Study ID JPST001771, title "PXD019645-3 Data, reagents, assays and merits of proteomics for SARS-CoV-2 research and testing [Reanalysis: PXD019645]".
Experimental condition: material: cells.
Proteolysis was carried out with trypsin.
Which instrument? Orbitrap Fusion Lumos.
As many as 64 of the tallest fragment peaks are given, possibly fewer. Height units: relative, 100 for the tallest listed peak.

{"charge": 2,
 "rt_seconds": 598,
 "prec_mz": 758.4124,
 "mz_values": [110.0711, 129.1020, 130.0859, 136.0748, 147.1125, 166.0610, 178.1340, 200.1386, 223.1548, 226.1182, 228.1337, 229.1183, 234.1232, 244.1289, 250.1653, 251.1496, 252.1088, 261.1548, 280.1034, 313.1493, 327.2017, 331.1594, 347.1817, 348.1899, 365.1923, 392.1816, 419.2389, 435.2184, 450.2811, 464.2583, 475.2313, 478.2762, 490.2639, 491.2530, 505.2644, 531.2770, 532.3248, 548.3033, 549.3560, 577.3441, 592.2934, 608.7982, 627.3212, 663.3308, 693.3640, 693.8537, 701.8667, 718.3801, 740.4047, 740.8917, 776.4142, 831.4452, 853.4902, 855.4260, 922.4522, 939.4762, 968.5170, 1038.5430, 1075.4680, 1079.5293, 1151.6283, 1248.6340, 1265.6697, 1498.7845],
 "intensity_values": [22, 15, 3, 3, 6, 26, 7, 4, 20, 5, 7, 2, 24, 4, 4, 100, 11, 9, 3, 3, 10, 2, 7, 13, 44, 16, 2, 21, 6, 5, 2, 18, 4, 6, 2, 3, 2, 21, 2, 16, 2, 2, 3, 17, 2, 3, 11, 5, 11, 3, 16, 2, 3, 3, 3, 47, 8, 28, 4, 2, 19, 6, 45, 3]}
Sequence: LHNLVYLDLSSNK
Probability: 0.99
Modifications: none
Molecular formula: C68H110N18O21
Mass error: +0.6 ppm
Cleavages seen: 12 of 12
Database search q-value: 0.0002
Order taken from the database: none
Peak annotations:
110.0711,imm(H)
129.1020,y1-H2O
130.0859,y1-NH3
136.0748,imm(Y)
147.1125,y1
200.1386,int(NL-CO)
223.1548,a2
228.1337,int(NL)
229.1183,int(LD)
244.1289,y2-NH3
251.1496,b2
252.1088,int(HN)
261.1548,y2
327.2017,int(NLV)
331.1594,y3-NH3
347.1817,b3-H2O
348.1899,y3
365.1923,b3
392.1816,int(YLD)
435.2184,y4
450.2811,a4
464.2583,int(HNLV)
478.2762,b4
490.2639,int(NLVY)
505.2644,int(YLDL)
531.2770,y5-NH3
548.3033,y5
577.3441,b5
663.3308,y6
701.8667,y12^2
740.4047,b6
776.4142,y7
853.4902,b7
922.4522,y8-NH3
939.4762,y8
968.5170,b8
1038.5430,y9
1151.6283,y10
1248.6340,y11-NH3
1265.6697,y11